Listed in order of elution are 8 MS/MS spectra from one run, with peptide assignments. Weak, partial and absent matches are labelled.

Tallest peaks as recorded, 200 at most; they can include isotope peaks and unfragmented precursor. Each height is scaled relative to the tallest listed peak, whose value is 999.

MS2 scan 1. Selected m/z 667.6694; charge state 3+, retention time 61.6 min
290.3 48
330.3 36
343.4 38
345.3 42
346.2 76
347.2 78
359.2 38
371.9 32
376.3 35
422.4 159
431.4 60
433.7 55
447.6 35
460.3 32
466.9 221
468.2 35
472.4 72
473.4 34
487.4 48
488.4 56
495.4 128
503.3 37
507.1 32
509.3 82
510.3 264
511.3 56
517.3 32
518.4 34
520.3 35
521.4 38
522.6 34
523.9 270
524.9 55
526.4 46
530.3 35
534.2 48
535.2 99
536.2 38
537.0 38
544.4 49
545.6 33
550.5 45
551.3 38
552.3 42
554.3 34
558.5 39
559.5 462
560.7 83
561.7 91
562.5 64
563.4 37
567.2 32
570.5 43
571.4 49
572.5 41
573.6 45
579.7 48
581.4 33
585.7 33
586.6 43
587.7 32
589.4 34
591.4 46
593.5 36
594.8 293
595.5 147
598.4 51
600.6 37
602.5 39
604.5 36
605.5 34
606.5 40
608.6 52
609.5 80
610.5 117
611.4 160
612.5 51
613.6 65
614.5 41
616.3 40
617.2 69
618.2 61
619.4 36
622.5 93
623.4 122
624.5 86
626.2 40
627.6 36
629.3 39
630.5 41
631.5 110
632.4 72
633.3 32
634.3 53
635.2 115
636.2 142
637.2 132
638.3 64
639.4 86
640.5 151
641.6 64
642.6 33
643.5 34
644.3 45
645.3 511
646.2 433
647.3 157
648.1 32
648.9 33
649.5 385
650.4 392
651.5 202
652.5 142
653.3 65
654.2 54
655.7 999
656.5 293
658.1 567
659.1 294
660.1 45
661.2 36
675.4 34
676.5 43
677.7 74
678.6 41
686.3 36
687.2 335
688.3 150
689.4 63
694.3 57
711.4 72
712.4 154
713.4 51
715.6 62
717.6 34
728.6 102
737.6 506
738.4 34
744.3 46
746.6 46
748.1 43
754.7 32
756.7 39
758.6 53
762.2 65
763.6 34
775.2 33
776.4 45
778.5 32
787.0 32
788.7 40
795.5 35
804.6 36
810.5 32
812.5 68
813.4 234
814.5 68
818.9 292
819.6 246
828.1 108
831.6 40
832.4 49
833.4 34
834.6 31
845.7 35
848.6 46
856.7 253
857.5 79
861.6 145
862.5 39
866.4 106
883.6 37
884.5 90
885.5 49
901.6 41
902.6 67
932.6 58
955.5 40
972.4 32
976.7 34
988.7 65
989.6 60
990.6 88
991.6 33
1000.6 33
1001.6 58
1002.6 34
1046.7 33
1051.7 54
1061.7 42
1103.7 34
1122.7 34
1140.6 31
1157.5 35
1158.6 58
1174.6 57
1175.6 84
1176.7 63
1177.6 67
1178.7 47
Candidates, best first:
- (+229.16)-M(+15.99)LNASVAGGAATTTYGN(+0.98)R, probability 0.95
Fragment annotation:
290.3	y2
510.3	y4
511.3	y4 iso1
523.9	b9++
535.2	y11++
559.5	b10++
594.8	b11++
611.4	y5
612.5	y5 iso1
645.3	b12++
675.4	b4
687.2	b13-H2O++
712.4	y6
713.4	y6 iso1
737.6	b14-H2O++
813.4	y7
814.5	y7 iso1
828.1	b15++
856.7	b16++
861.6	b6
862.5	b6 iso1
866.4	y8-H2O
884.5	y8
885.5	y8 iso1
932.6	b7
955.5	y9
1046.7	b9

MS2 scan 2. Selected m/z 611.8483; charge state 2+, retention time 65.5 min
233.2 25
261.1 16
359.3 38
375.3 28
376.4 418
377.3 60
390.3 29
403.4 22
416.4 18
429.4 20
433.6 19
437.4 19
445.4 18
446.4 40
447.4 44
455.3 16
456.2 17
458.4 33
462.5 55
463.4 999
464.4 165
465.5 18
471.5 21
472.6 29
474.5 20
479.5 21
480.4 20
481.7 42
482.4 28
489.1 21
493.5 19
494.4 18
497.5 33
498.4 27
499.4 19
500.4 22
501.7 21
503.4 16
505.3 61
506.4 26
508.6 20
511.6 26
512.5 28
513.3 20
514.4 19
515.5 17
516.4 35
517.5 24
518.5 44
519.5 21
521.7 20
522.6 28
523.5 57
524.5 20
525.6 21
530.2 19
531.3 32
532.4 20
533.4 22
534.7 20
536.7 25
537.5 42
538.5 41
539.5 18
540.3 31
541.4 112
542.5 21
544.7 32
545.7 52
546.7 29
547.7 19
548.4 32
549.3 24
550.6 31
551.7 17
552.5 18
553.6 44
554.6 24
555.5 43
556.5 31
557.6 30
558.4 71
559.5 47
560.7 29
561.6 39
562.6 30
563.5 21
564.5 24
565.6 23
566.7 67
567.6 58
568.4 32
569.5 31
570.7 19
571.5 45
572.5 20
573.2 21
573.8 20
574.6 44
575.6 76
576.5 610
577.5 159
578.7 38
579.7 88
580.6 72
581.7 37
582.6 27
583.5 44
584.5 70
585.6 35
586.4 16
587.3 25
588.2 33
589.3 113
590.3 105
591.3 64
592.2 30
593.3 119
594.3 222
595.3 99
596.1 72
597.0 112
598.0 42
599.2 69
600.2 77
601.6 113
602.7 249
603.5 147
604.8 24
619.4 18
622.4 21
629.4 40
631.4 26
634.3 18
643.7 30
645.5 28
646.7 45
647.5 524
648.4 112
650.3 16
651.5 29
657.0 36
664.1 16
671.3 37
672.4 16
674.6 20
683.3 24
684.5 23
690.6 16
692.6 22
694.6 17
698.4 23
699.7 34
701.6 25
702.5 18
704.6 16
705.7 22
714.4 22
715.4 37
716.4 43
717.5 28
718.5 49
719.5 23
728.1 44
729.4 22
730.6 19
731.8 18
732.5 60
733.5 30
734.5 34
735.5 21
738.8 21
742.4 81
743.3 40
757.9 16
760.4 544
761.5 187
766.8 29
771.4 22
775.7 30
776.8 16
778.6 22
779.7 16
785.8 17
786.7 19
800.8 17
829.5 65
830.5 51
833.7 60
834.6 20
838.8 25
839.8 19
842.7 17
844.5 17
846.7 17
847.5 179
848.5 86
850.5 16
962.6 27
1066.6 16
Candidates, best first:
- FLEDAAISK(+229.16), probability 0.99
Fragment annotation:
376.4	y1
377.3	y1 iso1
390.3	b3
463.4	y2
464.4	y2 iso1
505.3	b4
506.4	b4 iso1
576.5	y3
577.5	y3 iso1
647.5	y4
648.4	y4 iso1
760.4	b7
761.5	b7 iso1
829.5	b8-H2O
847.5	b8
848.5	b8 iso1
962.6	y7

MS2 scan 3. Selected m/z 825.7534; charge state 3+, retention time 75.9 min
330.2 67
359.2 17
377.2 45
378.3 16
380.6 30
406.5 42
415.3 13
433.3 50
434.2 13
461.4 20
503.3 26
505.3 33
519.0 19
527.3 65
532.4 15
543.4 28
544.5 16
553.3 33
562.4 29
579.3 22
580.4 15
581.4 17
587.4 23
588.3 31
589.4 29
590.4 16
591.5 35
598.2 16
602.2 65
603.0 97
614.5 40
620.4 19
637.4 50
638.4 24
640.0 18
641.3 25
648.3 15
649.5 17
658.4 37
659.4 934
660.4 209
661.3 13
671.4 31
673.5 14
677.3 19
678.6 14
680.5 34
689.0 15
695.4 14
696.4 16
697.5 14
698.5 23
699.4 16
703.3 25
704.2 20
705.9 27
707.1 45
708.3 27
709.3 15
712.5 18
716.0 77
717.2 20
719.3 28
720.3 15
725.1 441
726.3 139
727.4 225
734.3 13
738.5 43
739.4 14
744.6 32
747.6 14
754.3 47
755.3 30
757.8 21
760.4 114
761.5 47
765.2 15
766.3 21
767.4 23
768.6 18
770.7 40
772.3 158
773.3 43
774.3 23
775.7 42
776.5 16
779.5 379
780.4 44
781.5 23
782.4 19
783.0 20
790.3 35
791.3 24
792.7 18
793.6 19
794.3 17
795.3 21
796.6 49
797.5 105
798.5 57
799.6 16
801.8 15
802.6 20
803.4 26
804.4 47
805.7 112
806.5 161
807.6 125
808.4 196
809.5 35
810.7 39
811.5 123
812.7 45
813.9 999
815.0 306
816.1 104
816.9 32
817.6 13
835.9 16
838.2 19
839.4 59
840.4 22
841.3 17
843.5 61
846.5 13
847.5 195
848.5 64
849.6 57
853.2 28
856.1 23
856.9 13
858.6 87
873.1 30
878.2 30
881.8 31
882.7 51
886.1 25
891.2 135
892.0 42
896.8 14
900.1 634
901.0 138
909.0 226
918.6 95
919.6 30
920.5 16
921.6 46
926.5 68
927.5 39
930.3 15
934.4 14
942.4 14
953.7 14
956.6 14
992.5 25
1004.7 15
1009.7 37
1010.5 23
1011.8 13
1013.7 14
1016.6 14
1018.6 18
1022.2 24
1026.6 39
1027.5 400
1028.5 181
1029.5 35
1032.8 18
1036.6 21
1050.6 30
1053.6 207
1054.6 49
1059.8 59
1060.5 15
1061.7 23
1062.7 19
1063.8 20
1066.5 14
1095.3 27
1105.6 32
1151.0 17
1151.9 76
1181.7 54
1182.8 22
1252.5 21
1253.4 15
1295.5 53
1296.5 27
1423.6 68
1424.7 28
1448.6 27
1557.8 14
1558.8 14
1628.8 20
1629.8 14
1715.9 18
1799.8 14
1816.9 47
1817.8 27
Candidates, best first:
- (+229.16)-FPYTTSTPGN(+0.98)NFASTPEGK(+229.16), probability 0.55
- (+229.16)-FPYTTSTPGNN(+0.98)FASTPEGK(+229.16), probability 0.40
Fragment annotation for the first candidate:
377.2	b1
378.3	b1 iso1
433.3	y2
434.2	y2 iso1
562.4	y3
637.4	b3
638.4	b3 iso1
659.4	y4
660.4	y4 iso1
725.1	y12++
738.5	b4
739.4	b4 iso1
760.4	y5
761.5	y5 iso1
779.5	b12++
811.5	a5
839.4	b5
840.4	b5 iso1
847.5	y6
848.5	y6 iso1
858.6	b14++
900.1	b15-H2O++
909.0	b15++
918.6	y7
919.6	y7 iso1
926.5	b6
927.5	b6 iso1
1027.5	b7
1028.5	b7 iso1
1181.7	b9
1182.8	b9 iso1
1448.6	y12
1628.8	b13
1629.8	b13 iso1
1816.9	b15
1817.8	b15 iso1

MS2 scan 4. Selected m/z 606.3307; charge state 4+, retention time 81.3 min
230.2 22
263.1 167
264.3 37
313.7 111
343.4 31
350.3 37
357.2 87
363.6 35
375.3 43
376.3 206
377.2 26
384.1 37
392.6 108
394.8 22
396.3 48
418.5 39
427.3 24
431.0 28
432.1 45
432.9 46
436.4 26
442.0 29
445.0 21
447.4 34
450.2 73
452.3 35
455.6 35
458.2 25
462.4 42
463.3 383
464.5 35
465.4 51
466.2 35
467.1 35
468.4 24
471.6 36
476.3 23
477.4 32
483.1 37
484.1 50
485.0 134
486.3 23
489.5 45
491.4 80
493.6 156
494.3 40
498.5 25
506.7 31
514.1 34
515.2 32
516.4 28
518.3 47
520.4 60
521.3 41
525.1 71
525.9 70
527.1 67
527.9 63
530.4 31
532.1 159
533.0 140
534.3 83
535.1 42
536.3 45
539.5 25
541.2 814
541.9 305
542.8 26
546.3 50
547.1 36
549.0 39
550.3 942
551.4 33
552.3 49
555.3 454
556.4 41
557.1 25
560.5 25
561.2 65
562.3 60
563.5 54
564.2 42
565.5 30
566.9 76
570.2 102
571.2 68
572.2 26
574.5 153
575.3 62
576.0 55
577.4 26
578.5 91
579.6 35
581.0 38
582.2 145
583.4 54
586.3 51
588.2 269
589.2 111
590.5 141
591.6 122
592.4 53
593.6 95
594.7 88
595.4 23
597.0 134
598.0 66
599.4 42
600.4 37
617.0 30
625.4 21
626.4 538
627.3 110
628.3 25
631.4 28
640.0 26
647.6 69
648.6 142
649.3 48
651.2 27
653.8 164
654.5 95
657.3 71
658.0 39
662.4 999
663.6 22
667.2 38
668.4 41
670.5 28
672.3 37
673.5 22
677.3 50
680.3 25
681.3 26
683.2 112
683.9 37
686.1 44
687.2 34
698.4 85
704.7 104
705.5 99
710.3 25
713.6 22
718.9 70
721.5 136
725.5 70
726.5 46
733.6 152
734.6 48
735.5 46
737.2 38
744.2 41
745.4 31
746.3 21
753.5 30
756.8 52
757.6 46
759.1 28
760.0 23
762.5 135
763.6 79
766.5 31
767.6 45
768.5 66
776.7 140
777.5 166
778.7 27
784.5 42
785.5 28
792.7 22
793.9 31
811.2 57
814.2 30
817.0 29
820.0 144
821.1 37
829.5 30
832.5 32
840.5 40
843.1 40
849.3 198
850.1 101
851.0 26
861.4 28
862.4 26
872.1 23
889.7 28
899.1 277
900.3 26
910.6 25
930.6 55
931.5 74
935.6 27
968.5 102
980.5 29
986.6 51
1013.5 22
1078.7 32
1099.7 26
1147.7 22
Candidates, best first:
- (+229.16)-ALANNADSLVN(+0.98)GAANAVYSK(+229.16), probability 0.95
Fragment annotation:
313.7	y3++
376.3	y1
377.2	y1 iso1
463.3	y2
464.5	y2 iso1
491.4	y7++
550.3	b9++
555.3	y9++
582.2	b4-NH3
599.4	b4
626.4	y3
627.3	y3 iso1
648.6	b11-H2O++
662.4	y11++
721.5	b13++
725.5	y4
762.5	y13++
784.5	b6
785.5	b6 iso1
820.0	y14++
849.3	b16++
899.1	b17++
910.6	y6
968.5	b8-H2O
1099.7	b9

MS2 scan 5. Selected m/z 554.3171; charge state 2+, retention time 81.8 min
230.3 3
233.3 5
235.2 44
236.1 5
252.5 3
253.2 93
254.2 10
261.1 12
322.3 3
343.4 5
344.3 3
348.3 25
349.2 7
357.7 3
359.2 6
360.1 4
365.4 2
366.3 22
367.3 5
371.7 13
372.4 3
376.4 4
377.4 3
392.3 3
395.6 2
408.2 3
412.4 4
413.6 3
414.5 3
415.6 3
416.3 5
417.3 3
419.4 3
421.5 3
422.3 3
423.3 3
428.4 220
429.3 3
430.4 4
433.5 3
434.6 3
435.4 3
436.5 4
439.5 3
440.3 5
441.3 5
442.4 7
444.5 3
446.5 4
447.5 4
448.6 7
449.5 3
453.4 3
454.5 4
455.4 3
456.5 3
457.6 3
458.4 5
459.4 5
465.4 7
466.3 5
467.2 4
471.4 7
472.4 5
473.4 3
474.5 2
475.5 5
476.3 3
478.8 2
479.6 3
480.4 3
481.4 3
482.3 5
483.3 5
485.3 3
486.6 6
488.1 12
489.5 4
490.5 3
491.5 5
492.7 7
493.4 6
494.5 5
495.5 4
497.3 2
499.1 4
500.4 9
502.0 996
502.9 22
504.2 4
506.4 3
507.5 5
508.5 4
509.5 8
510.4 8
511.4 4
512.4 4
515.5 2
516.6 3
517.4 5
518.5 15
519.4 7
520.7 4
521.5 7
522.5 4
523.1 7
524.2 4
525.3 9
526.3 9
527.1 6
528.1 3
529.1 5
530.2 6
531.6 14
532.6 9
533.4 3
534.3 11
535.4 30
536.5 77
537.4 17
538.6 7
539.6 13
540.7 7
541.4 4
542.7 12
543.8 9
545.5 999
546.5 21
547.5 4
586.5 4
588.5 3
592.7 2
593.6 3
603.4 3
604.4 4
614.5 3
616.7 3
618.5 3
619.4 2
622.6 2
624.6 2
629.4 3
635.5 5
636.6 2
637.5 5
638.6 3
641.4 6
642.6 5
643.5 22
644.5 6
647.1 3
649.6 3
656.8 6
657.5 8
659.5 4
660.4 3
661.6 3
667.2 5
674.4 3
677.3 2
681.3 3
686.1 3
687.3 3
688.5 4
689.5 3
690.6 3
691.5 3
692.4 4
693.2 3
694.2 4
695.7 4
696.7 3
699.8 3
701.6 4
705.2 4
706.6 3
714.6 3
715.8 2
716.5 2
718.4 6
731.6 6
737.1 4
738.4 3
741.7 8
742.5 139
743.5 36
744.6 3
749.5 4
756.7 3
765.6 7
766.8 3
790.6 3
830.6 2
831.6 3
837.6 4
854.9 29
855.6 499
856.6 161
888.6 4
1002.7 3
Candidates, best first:
- (+229.16)-LQGDVLFS, probability 0.70
Fragment annotation:
235.2	y2-H2O
253.2	y2
348.3	y3-H2O
366.3	y3
367.3	y3 iso1
545.5	parent-H2O++
643.5	b4
644.5	b4 iso1
742.5	b5
743.5	b5 iso1
855.6	b6
856.6	b6 iso1

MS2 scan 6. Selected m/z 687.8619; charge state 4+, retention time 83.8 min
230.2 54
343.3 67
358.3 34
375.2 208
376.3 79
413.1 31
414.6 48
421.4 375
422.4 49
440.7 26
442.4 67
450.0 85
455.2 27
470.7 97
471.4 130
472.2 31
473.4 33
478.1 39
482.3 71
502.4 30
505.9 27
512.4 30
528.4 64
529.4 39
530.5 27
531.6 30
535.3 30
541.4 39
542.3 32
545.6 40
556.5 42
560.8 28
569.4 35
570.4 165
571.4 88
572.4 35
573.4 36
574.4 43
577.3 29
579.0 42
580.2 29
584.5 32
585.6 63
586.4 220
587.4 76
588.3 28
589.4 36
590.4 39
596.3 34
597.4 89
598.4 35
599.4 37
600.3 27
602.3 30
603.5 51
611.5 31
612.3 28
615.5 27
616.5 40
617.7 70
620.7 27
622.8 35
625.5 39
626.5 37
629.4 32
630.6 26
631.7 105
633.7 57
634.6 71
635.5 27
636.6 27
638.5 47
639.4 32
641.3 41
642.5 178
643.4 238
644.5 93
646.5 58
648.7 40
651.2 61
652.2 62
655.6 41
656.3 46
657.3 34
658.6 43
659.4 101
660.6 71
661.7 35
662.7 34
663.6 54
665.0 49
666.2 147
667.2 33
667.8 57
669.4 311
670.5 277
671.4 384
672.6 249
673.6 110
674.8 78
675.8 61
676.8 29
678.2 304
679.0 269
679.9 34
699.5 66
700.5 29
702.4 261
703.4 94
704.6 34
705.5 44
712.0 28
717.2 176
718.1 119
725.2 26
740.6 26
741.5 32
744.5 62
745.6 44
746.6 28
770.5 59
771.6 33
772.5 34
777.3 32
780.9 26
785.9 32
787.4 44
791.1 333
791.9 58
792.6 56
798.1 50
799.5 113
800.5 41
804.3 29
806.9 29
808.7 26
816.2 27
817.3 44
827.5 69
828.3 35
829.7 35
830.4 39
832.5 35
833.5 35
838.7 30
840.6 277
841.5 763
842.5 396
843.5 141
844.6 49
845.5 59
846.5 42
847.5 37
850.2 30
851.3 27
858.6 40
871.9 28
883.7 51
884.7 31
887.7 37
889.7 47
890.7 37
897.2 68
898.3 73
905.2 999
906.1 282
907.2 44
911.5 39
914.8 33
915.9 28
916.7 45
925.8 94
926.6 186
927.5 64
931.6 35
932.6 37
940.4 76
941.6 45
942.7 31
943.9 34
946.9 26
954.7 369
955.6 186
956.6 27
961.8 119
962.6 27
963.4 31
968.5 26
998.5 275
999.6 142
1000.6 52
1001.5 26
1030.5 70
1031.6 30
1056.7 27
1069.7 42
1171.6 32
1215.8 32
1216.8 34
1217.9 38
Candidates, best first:
- (+229.16)-QLVEQAGISNAAFVEVPFDHLGR, carrying a sodium ion in place of a proton (+21.982 Da) at an undetermined site, probability 0.90
Fragment annotation:
358.3	b1
421.4	y7++
450.0	b6++
470.7	y12+++ or y8++
471.4	b2
472.2	b2 iso1
482.3	y4
570.4	b3
597.4	y5
598.4	y5 iso1
669.4	y11++
699.5	b4
700.5	b4 iso1
744.5	y6
799.5	a5
827.5	b5
828.3	b5 iso1
841.5	y7
842.5	y7 iso1
905.2	b15++
925.8	y17++
954.7	b16++
961.8	y18++

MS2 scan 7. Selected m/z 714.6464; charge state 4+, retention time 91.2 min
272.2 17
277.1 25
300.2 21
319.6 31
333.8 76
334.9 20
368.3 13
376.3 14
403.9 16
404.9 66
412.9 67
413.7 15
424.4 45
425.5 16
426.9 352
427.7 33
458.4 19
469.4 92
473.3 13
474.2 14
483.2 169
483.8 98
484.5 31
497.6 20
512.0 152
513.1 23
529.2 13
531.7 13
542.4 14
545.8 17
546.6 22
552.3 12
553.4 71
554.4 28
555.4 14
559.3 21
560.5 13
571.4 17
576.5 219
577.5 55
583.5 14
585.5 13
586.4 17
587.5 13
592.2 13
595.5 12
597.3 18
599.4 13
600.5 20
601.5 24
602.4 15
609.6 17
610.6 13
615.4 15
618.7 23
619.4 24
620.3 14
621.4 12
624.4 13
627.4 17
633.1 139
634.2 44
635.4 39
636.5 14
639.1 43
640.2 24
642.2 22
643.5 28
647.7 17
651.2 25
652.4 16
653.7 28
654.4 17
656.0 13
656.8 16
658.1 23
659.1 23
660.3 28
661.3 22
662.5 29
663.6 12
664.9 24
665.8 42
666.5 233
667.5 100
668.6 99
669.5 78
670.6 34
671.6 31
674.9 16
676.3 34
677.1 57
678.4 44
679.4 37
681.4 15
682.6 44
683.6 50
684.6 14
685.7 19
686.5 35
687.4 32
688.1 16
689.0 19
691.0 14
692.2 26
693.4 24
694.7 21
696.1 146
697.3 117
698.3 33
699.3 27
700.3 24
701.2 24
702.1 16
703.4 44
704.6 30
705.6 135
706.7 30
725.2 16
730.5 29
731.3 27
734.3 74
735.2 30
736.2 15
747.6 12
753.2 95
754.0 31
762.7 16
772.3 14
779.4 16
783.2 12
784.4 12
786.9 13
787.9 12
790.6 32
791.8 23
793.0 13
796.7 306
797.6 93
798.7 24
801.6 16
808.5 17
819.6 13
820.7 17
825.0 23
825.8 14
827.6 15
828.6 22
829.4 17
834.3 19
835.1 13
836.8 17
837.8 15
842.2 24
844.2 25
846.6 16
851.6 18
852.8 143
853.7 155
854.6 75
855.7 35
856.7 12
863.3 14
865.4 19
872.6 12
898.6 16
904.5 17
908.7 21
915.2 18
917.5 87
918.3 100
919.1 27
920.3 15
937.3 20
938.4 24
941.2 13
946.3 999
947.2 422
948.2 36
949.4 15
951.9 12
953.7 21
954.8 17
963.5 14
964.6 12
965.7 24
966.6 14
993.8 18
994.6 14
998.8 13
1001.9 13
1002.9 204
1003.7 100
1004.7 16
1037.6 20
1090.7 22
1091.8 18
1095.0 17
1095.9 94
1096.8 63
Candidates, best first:
- (+229.16)-GHEIWIGEISDLSVHVGEPLGLLR, probability 0.99
Fragment annotation:
424.4	b2
425.5	b2 iso1
426.9	b5++
512.0	b7++
553.4	b3
554.4	b3 iso1
576.5	b8++
633.1	b9++
666.5	b4
667.5	b4 iso1
753.2	y14++
796.7	y15++
852.8	b5 or y16++
917.5	y17++
946.3	y18++
953.7	y9
965.7	b6
966.6	b6 iso1
1002.9	y19++
1090.7	y10
1091.8	y10 iso1
1095.9	y20++

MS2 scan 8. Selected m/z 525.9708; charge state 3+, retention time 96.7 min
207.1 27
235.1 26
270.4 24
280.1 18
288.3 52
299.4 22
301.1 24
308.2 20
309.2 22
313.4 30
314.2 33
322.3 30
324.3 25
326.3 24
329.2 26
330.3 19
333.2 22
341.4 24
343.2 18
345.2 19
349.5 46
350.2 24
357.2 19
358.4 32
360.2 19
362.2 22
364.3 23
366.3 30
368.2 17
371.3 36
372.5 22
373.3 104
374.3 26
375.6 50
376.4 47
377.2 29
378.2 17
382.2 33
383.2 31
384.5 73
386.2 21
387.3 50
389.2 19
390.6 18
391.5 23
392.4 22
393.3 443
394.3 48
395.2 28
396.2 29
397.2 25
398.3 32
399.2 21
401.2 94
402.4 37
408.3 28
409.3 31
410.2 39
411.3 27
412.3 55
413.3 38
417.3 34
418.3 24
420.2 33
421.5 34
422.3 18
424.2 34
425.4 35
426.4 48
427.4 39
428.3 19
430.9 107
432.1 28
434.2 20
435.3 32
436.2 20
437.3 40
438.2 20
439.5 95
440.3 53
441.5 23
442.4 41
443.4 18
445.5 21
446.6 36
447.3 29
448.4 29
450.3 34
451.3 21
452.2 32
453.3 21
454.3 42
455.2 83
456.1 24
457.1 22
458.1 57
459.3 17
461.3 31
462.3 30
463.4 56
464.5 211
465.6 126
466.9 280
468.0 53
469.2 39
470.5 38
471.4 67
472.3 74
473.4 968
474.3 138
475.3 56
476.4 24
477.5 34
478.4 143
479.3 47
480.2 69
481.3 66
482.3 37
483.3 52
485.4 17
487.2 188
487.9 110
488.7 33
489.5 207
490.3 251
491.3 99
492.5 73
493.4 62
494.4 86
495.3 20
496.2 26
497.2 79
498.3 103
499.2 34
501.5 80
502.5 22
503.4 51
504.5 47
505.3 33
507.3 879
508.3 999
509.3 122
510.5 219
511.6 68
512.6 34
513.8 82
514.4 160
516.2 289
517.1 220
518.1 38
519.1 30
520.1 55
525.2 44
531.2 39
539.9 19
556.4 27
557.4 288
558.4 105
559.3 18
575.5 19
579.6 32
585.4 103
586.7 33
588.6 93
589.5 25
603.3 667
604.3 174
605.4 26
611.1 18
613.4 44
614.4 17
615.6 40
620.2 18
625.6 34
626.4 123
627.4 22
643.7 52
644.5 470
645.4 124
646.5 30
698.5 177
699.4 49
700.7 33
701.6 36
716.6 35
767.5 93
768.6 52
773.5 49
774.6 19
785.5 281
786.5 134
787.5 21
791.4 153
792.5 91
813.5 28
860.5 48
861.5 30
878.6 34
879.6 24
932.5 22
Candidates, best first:
- (+229.16)-VLDSFS(-18.01)LSDLLR, probability 0.80
Fragment annotation:
329.2	b1
393.3	y7++
401.2	y3
430.9	b6++
466.9	y8++
478.4	b7-H2O++
487.2	b7++
498.3	y4-H2O
499.2	y4-H2O iso1
510.5	y9++
516.2	y4
557.4	b3
558.4	b3 iso1
585.4	y5-H2O
588.6	b9++
603.3	y5
604.3	y5 iso1
626.4	b4-H2O
627.4	b4-H2O iso1
644.5	b4
645.4	b4 iso1
698.5	y6-H2O
767.5	y7-H2O
768.6	y7-H2O iso1
785.5	y7
786.5	y7 iso1
791.4	b5
792.5	b5 iso1
932.5	y8

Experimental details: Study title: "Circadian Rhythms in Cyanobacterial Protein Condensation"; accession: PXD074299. The analysed material came from Synechococcus elongatus PCC 7942 = FACHB-805. Sample details: strain: PCC 7942; time: dawn; extract: insoluble pellet fraction. The peptides result from digestion with trypsin. Instrument = Orbitrap Fusion Lumos; fragmentation = CID. Fragments were measured at unit resolution, so match them within 0.5 m/z.